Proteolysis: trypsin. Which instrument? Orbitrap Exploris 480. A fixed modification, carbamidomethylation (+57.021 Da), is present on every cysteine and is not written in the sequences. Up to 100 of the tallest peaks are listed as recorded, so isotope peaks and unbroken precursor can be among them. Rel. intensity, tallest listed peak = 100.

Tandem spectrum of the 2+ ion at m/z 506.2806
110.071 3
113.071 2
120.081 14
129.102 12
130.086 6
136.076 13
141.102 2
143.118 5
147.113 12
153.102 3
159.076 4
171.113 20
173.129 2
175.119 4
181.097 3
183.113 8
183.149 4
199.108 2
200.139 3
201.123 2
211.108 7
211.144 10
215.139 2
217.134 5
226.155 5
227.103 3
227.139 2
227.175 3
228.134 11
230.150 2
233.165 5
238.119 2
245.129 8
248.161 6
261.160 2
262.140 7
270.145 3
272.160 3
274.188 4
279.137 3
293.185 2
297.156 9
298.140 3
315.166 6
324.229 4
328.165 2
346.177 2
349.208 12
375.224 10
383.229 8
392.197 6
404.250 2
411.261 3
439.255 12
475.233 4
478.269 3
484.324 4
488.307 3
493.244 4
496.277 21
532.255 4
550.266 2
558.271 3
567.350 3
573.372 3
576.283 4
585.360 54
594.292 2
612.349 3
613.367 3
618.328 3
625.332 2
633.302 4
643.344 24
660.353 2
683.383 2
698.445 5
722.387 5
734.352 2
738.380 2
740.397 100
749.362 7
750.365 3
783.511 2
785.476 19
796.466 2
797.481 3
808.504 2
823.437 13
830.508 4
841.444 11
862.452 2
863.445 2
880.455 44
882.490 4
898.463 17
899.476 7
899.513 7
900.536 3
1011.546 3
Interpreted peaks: 147.113 (y1 +K), 248.161 (y2 +T), 349.208 (y3 +T), 496.277 (y4 +F), 643.344 (y5 +F), 740.397 (y6 +P), 841.444 (y7 +T), 898.463 (y8 +G), 171.113 (b2 +IG), 272.160 (b3 +T), 129.102 (y1-H2O), 130.086 (y1-NH3), 230.150 (y2-H2O), 478.269 (y4-H2O), 625.332 (y5-H2O), 722.387 (y6-H2O), 823.437 (y7-H2O), 880.455 (y8-H2O), 153.102 (b2-H2O), 143.118 (a2), 1011.546 (precursor), 159.076 (GT internal), 181.097 (TP-H2O internal), 199.108 (TP internal), 217.134 (PF-CO internal), 245.129 (PF internal), 328.165 (TPF-H2O internal), 346.177 (TPF internal), 392.197 (PFF internal), 493.244 (TPFF internal), 594.292 (PFFTT internal), 120.081 (imm. F)
First choice: IGTPFFTTK
P(correct): 95%
Calculated monoisotopic mass: 1010.5437 Da
Mass error: +2.9 ppm
Matched intensity: 52%
Cleavages seen: 8 of 8